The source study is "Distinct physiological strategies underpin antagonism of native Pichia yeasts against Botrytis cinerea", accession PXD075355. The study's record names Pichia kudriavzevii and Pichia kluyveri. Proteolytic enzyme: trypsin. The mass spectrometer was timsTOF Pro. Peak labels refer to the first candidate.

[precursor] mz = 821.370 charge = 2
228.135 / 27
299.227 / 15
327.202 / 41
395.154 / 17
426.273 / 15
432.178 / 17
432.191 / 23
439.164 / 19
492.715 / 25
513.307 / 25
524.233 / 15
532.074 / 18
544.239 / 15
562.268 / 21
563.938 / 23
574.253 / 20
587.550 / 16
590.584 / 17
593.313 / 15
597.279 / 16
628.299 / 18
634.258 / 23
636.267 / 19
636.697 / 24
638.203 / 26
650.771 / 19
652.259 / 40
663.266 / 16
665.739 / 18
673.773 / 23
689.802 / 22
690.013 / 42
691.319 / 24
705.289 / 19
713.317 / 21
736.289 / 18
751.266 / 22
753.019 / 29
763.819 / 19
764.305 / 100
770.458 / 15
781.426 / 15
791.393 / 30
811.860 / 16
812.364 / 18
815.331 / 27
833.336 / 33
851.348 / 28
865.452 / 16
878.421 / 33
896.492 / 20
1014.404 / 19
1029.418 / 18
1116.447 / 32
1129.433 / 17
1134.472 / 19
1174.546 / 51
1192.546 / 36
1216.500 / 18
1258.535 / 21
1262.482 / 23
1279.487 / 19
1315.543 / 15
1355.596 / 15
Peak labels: y3 +YSY at 432.178, y6 +GSS at 663.266, y7 +T at 764.305, y8 +S at 851.348, y9 +Y at 1014.404, y10 +D at 1129.433, y12 +VS at 1315.543, b2 +NL at 228.135, b3 +V at 327.202, b4 +V at 426.273, b5 +S at 513.307, b7 +DY at 791.393, b8 +S at 878.421, y8-18 at 833.336, b12-18 at 1192.546, b13-18 at 1355.596, p-18(2+) at 812.364, GSSY internal at 395.154
Candidate: NLVVSDYSTGSSYSY (very strong, 99%)
Molecular formula: C72H104N16O28
Intensity explained: 33%
Bond coverage: 9 of 14
Neutral mass: 1640.725 Da
Residues the ladder does not order: N1-L2, G10-S12, Y13-Y15